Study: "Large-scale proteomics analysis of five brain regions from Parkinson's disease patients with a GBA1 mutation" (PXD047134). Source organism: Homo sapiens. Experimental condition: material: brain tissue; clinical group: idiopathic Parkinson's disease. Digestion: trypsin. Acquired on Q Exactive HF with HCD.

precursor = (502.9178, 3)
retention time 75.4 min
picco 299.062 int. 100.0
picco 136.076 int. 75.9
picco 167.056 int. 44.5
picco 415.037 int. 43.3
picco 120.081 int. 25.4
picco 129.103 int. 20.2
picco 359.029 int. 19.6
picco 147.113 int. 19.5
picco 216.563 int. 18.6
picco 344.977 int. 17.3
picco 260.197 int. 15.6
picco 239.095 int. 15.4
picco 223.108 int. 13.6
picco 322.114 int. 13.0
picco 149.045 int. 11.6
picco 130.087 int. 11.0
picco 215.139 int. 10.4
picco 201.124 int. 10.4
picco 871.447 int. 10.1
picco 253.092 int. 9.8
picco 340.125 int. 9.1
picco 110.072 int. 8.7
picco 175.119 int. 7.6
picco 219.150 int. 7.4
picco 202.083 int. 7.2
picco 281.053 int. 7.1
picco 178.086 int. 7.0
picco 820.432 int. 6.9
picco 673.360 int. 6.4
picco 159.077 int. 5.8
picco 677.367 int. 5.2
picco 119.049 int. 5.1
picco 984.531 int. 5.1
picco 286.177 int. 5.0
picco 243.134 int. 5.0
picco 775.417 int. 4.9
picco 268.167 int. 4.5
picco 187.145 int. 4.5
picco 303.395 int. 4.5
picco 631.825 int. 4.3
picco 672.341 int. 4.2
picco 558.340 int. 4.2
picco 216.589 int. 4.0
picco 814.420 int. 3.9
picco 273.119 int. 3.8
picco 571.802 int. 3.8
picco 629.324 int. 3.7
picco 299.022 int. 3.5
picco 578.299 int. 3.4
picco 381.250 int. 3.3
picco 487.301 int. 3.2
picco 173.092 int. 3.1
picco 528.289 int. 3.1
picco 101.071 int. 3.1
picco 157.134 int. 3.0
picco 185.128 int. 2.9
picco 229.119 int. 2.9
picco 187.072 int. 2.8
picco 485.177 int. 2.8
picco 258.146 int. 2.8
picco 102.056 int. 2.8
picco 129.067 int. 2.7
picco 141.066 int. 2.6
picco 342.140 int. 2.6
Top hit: YSNSALGHVNCTIK (prob. 99%)
Share of listed intensity explained: 29% | Protein: Reticulon-4 (RTN4, Q9NQC3) | Protein positions: 1091-1104 | Measured neutral mass: 1505.732 Da
Ion assignments:
y1 147.11
y2 260.20
y5 578.30
y6 677.37
y7 814.42
y8 871.45
y9 984.53
y10++ 528.29
y11++ 571.80
y13++ 672.34
y1-H2O 129.10
y1-NH3 130.09
a2 223.11
NSA internal 273.12
immonium H 110.07
immonium Y 136.08